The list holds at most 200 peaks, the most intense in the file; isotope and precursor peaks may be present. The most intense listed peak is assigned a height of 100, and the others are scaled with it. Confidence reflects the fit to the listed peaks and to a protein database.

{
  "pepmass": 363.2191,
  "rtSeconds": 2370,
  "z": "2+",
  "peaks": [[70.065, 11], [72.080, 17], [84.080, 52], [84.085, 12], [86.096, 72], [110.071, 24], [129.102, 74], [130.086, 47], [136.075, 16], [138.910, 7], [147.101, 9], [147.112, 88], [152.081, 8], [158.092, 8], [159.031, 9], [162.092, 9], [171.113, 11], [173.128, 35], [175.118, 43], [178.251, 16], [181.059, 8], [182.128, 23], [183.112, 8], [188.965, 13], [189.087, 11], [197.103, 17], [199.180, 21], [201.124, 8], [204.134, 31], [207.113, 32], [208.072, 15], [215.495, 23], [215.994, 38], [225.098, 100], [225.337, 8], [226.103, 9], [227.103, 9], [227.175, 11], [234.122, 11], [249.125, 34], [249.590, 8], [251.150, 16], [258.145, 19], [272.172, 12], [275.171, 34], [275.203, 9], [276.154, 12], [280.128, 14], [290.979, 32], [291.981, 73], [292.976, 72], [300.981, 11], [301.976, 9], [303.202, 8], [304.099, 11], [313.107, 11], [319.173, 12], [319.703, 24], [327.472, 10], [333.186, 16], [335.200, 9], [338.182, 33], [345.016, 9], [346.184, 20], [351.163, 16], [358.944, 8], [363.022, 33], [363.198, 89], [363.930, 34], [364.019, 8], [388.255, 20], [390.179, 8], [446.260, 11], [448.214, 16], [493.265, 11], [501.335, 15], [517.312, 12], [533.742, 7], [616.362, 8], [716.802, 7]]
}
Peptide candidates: {"SHILAGK": "99%"}
Mods: none | Elemental formula: C32H56N10O9 | Calculated monoisotopic mass: 724.4232 Da | Error: +0.7 ppm | Measured neutral mass: 724.424 Da | Residues the ladder does not order: none
Peaks accounted for: 225.10 b2; 147.11 y1; 129.10 y1-H2O; 86.10 imm. L/I; 84.08 imm. K-NH3; 130.09 y1-NH3; 275.17 y3; 338.18 b3; 204.13 y2; 110.07 imm. H; 319.70 y6(2+); 388.26 y4; 258.15 y3-NH3; 197.10 a2; 501.34 y5; 226.10 b2+i

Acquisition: Sample details: organism: Saccharomyces cerevisiae. Enzyme: trypsin. The technique used to fragment the peptides was HCD.